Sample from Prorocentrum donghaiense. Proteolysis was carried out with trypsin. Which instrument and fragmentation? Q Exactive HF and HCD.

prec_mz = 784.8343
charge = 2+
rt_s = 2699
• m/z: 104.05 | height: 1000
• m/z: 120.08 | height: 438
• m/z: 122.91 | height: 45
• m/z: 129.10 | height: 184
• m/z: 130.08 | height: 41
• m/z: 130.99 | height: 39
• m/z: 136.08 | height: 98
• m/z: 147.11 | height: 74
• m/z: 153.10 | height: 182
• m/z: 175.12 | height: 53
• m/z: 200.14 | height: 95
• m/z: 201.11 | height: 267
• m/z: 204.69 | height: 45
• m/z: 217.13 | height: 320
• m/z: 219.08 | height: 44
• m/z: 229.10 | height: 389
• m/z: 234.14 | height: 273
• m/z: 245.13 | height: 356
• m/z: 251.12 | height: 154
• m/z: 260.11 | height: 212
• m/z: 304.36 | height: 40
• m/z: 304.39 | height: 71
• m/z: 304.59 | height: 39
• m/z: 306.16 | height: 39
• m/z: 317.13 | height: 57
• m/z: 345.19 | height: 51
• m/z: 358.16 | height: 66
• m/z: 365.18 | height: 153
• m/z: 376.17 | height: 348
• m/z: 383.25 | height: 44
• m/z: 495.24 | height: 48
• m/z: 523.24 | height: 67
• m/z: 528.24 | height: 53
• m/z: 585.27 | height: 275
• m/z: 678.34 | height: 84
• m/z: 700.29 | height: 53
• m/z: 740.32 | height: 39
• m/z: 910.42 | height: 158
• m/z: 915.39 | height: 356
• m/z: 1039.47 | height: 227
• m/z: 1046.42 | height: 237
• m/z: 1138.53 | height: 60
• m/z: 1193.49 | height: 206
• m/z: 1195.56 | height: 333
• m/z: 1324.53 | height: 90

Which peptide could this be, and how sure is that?
FPMFMGGTN(deam)GYMSK
Reliability: secure, 99%

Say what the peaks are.
147.11  y1
234.14  y2
365.18  y3
585.27  y5
700.29  y6
915.39  y9
1046.42  y10
1193.49  y11
1324.53  y12
245.13  b2
376.17  b3
523.24  b4
129.10  y1-H2O
130.08  y1-NH3
358.16  b3-H2O
217.13  a2
495.24  a4
201.11  int. PM-CO
219.08  int. MS
229.10  int. PM
104.05  imm(M)
120.08  imm(F)
136.08  imm(Y)

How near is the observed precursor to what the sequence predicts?
Calculated m/z: 784.8327; error: +2.0 ppm.

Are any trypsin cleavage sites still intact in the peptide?
Zero missed sites.

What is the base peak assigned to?
Peak at m/z 104.05, assigned imm(M): the immonium ion of methionine.

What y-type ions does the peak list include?
y1, y2, y3, y5, y6, y9, y10, y11 and y12.